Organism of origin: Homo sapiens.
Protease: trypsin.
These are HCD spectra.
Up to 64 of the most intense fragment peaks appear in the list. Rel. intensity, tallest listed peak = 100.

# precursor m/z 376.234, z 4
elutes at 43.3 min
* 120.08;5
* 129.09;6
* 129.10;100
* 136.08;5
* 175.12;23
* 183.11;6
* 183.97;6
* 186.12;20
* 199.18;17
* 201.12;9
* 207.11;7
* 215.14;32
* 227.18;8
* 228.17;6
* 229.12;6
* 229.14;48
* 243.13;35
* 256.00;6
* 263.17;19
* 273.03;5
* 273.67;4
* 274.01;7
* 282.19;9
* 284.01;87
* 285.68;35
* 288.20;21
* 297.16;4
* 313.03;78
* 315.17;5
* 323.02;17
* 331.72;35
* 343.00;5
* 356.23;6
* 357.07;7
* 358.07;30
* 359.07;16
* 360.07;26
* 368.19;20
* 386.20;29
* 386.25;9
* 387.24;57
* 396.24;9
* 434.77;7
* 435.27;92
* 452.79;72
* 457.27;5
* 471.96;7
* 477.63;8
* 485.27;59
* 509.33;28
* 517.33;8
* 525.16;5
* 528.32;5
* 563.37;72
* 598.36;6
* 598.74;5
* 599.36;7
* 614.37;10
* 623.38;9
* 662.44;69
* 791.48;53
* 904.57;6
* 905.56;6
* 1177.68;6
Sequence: AGKEVLLEVKFIR (confident)
Molecular formula: C70H120N18O18; Theoretical neutral mass: 1500.9028 Da; Protein: Beta-2-syntrophin (SNTB2, Q13425); Location: 186-198; Order taken from the database: G2-K3
Fragment annotation:
* 120.08;5 "b3-H2O++"
* 129.09;6 "?"
* 129.10;100 "?"
* 136.08;5 "?"
* 175.12;23 "y1"
* 183.11;6 "?"
* 183.97;6 "?"
* 186.12;20 "int(GK)"
* 199.18;17 "int(LL-CO)"
* 201.12;9 "int(EV-CO)"
* 207.11;7 "?"
* 215.14;32 "int(LE-CO)"
* 227.18;8 "int(LL)"
* 228.17;6 "int(VK)"
* 229.12;6 "int(EV)"
* 229.14;48 "?"
* 243.13;35 "int(LE)"
* 256.00;6 "?"
* 263.17;19 "?"
* 273.03;5 "?"
* 273.67;4 "y4-NH3++"
* 274.01;7 "?"
* 282.19;9 "y4++"
* 284.01;87 "?"
* 285.68;35 "?"
* 288.20;21 "y2"
* 297.16;4 "int(GKE-H2O)"
* 313.03;78 "?"
* 315.17;5 "int(GKE)"
* 323.02;17 "?"
* 331.72;35 "y5++"
* 343.00;5 "?"
* 356.23;6 "b7++"
* 357.07;7 "?"
* 358.07;30 "?"
* 359.07;16 "?"
* 360.07;26 "?"
* 368.19;20 "b4-H2O"
* 386.20;29 "b4"
* 386.25;9 "?"
* 387.24;57 "y6-H2O++"
* 396.24;9 "y6++"
* 434.77;7 "?"
* 435.27;92 "y3"
* 452.79;72 "y7++"
* 457.27;5 "a5"
* 471.96;7 "?"
* 477.63;8 "y12+++"
* 485.27;59 "b5"
* 509.33;28 "y8++"
* 517.33;8 "?"
* 525.16;5 "?"
* 528.32;5 "?"
* 563.37;72 "y4"
* 598.36;6 "b6"
* 598.74;5 "?"
* 599.36;7 "?"
* 614.37;10 "y10-H2O++"
* 623.38;9 "y10++"
* 662.44;69 "y5"
* 791.48;53 "y6"
* 904.57;6 "y7"
* 905.56;6 "?"
* 1177.68;6 "?"